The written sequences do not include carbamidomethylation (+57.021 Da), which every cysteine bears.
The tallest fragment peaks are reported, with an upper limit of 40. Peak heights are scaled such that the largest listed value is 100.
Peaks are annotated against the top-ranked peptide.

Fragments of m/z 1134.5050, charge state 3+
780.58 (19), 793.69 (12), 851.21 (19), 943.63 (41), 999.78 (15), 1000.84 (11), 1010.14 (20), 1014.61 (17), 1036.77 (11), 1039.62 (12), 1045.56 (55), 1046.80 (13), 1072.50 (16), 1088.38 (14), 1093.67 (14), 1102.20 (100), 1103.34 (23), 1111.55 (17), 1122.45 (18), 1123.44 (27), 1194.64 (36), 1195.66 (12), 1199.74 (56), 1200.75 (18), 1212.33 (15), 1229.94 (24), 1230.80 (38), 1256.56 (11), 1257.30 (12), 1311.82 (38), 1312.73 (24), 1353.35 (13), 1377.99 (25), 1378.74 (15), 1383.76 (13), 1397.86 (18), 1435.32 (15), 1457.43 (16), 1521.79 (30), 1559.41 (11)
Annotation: 780.58 -> y8, 943.63 -> y9 +Y, 1014.61 -> y10 +A, 1199.74 -> y12 +AN, 1383.76 -> y14 +AI, 1256.56 -> y23++, 1377.99 -> y25++ +IE, 1435.32 -> y26++ +D, 1039.62 -> y28+++ +SC, 793.69 -> b13++, 1010.14 -> b17++, 1045.56 -> b18++ +A, 1102.20 -> b19++ +I, 1194.64 -> b21++ +AN, 1311.82 -> b23++ +AY, 1397.86 -> b25++ +TA, 1353.35 -> b24-H2O++, 1200.75 -> y12 M+1
Possible identities:
1. SVVSCDIECHFHNDTGCAIANAYTALEGGAR[Label:13C(6)] | 0.90
Modifications: a heavy SILAC label on R31; Formula: C134[13C]6H215N43O50S3; Error: -1.0 ppm; Bonds covered: 12 of 30; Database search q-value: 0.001; Stretches of unproven order: S1-V3, S4-C5, I7-E8, C9-N13, D14-C17, A20-N21, T24-A25, L26-R31

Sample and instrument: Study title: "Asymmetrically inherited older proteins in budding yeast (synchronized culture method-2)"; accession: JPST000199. Organism: Saccharomyces cerevisiae. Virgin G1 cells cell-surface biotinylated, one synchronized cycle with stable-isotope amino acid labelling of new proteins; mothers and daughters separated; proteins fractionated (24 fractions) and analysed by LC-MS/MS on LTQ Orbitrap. The sample: run type: fraction series; material: daughter cells; time: one synchronized cell cycle from virgin G1 cells; fraction: 5. Digestion protease: trypsin. Mass spectrometer: LTQ Orbitrap. Low-resolution MS/MS; allow 0.5 m/z on fragment masses.